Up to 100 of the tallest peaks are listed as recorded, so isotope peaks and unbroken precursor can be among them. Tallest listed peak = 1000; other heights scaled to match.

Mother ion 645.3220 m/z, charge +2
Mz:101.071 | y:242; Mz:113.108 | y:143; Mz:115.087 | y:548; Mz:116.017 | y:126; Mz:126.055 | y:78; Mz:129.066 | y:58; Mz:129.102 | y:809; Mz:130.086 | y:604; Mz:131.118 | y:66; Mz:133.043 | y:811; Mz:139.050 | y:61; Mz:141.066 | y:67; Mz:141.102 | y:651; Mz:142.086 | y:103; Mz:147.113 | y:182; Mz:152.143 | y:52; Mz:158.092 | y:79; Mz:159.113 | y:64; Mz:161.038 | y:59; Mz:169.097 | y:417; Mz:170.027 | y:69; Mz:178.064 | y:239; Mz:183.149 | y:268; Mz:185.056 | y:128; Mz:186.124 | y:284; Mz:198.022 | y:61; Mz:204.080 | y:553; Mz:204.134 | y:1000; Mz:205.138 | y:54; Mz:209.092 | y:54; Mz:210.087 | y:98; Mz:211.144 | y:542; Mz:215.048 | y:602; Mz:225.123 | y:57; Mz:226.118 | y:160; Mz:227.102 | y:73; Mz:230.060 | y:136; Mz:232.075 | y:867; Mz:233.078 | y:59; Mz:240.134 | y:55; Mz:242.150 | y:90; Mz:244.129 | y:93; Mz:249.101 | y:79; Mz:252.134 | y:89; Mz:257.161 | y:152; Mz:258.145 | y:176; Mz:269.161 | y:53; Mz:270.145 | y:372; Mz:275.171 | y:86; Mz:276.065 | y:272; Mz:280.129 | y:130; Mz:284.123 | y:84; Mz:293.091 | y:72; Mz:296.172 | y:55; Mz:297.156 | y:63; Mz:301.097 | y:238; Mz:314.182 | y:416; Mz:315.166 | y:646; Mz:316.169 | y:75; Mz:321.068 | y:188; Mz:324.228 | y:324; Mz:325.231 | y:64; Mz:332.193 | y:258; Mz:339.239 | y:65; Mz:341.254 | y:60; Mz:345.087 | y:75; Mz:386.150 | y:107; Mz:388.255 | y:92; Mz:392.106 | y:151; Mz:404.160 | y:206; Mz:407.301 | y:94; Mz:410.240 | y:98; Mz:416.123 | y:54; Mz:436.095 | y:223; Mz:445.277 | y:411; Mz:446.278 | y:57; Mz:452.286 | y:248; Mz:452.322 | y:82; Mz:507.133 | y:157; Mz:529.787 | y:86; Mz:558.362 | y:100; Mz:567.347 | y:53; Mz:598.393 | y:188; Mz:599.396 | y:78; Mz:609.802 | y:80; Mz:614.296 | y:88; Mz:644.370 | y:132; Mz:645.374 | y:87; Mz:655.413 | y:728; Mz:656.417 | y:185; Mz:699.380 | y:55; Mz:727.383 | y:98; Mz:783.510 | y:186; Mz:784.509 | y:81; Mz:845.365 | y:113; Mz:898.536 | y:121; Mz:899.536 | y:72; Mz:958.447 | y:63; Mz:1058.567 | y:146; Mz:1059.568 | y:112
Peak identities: no assignments
Putative peptide: unidentified
Observed mass: 1288.629 Da

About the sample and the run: The sample is from Equus caballus. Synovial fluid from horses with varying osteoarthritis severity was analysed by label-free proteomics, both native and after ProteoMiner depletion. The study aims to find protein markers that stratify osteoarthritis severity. Sample details: material: synovial fluid; extract: native (no depletion). The proteins were cleaved with trypsin. The experiment used Q Exactive as its mass spectrometer.